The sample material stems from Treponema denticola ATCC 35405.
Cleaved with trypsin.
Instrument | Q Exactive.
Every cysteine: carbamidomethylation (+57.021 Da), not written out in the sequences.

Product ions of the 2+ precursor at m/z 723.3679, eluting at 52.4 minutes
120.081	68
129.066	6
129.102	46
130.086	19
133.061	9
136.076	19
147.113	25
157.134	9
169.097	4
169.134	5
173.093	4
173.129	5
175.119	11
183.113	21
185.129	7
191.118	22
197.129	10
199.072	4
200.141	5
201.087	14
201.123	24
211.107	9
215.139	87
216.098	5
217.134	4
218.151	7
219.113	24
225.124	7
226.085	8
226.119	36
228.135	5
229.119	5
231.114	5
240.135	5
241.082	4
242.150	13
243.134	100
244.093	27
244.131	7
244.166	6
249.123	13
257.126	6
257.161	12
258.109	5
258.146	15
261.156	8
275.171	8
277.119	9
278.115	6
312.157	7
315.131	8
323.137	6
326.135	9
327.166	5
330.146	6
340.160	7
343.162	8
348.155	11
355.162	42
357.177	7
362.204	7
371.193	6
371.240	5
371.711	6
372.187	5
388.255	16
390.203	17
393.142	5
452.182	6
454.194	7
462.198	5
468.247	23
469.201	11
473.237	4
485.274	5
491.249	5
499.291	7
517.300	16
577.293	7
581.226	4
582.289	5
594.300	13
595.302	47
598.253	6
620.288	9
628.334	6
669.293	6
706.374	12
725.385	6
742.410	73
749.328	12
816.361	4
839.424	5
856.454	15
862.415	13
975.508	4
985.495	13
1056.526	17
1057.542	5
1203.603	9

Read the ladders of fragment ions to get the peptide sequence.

With m/z 723.3679 and charge 2+, the precursor has a neutral mass of 1444.721 Da.

From the C-terminus, the y series, with water plus one proton (19.018) as its origin:
y1 147.113: +128.095 = K
y2 275.171: +128.058 = Q
y3 388.255: +113.084 = L/I
y4 517.300: +129.045 = E
y6 742.410: +225.110 = a gap that fits P + Q (order open)
y7 856.454: +114.044 = N
y8 985.495: +129.041 = E
y9 1056.526: +71.031 = A
y10 1203.603: +147.077 = F
The last y ion falls 242.13 short of MH+, which corresponds to a gap that fits E + L/I, or K + N (order open)

b-ion ladder, read starting at the N-terminus, from a single proton (1.007):
b2 243.134: +242.127 = a gap that fits E + L/I, or K + N (order open)
b3 390.203: +147.069 = F

What the steps support is [242.127]FAEN[225.110]ELQK; they leave the rest open. L = Leu or Ile.

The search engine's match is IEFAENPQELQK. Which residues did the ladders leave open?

242.127: IE, 242.127 by calculation
225.110: PQ, 225.111 by calculation
The whole peptide comes to 1444.720 Da, against 1444.721 measured.

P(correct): 0.99
Matched peaks:
| m/z | ion |
|---|---|
| 120.081 | imm. F |
| 129.102 | y1-H2O |
| 130.086 | y1-NH3 |
| 147.113 | y1 |
| 173.093 | internal AE-CO |
| 191.118 | internal FA-CO |
| 201.087 | internal AE |
| 215.139 | a2 |
| 216.098 | internal EN-CO |
| 219.113 | internal FA |
| 225.124 | b2-H2O |
| 226.085 | internal EN-H2O |
| 226.119 | internal PQ |
| 242.150 | internal LQ |
| 243.134 | b2 |
| 244.093 | internal EN |
| 249.123 | internal EF-CO |
| 257.161 | y2-H2O |
| 258.109 | internal QE |
| 258.146 | y2-NH3 |
| 275.171 | y2 |
| 277.119 | internal EF |
| 315.131 | internal AEN |
| 330.146 | internal EFA-H2O |
| 340.160 | internal NPQ |
| 348.155 | internal EFA |
| 355.162 | internal PQE |
| 362.204 | a3 |
| 371.193 | internal QEL |
| 371.711 | y6++ |
| 388.255 | y3 |
| 390.203 | b3 |
| 462.198 | internal FAEN |
| 468.247 | internal PQEL |
| 469.201 | internal ENPQ |
| 499.291 | y4-H2O |
| 517.300 | y4 |
| 628.334 | y5-NH3 |
| 725.385 | y6-NH3 |
| 742.410 | y6 |
| 839.424 | y7-NH3 |
| 856.454 | y7 |
| 985.495 | y8 |
| 1056.526 | y9 |
| 1203.603 | y10 |